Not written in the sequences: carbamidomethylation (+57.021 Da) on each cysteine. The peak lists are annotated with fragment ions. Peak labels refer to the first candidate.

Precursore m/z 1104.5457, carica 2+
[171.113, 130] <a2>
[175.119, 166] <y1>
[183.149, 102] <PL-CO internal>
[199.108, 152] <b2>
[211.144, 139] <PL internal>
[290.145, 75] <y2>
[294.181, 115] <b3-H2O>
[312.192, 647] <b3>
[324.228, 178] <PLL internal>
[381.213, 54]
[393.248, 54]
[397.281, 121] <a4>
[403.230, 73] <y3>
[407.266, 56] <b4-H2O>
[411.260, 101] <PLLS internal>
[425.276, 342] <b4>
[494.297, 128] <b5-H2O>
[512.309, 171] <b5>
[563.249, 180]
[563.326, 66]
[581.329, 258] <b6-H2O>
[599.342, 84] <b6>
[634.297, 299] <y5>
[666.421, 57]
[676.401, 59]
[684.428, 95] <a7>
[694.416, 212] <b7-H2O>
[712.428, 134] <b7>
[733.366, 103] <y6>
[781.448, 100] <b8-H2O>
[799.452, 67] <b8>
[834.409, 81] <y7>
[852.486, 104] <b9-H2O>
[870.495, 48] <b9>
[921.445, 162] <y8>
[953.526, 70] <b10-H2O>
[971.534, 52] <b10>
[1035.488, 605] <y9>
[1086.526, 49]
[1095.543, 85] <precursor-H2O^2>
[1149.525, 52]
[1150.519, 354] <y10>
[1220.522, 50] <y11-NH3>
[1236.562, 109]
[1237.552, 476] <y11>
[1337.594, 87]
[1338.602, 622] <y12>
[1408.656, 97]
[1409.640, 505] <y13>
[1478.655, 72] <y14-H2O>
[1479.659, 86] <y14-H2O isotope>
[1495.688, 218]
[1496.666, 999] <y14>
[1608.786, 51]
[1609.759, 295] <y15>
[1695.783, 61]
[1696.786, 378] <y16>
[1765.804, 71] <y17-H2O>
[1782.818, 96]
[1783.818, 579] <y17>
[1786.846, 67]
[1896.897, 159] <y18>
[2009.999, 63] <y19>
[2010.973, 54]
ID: TPLLSSLSATSN[+0.9840]NSTVACIDR
Probability correct: 95%
Formula: C90H154N26O36S | Precursor error: +1.3 ppm | Backbone bonds with an ion: 18 of 20 | From protein: Epidermal growth factor receptor (EGFR, P00533) | Order not shown by the fragments: T1-P2, A17-C18

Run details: Sample species: Homo sapiens. Experimental condition: material: cells; genotype: EGFR Y998A; extract: EGFR immunoprecipitate; method: AP-MS, Q Exactive. The protease here was trypsin. Fragmentation mode: HCD.